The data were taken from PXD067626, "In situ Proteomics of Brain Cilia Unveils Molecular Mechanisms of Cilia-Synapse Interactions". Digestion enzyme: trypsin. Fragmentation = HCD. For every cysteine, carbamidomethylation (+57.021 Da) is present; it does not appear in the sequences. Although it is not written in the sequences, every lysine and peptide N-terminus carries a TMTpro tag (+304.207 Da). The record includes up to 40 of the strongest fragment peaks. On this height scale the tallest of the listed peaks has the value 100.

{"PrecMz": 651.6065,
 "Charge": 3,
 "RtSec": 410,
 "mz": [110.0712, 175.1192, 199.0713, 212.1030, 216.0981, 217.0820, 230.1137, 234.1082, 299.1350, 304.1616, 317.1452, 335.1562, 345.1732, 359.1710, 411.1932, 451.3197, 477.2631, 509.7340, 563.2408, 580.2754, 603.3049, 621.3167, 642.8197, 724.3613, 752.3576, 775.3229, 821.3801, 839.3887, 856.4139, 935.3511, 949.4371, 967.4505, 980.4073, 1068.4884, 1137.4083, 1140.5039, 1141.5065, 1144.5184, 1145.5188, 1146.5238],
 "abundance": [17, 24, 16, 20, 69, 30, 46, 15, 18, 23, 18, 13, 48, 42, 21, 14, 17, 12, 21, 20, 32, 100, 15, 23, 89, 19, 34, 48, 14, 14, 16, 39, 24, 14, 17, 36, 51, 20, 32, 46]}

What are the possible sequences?
CDHVSDCPDGSDER, probability 0.99

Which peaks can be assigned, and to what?
110.0712 [H immonium], 175.1192 [y1], 304.1616 [y2], 359.1710 [b3^2], 509.7340 [b6^2], 563.2408 [y5], 580.2754 [b2], 775.3229 [y7], 935.3511 [y8], 1137.4083 [y10]

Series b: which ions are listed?
b2, b3 and b6.

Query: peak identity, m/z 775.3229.
The identity of the m/z 775.3229 peak is y7: the last 7 residues (PDGSDER), charge 1+.

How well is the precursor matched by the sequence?
Computed m/z 651.6060, giving +0.8 ppm error.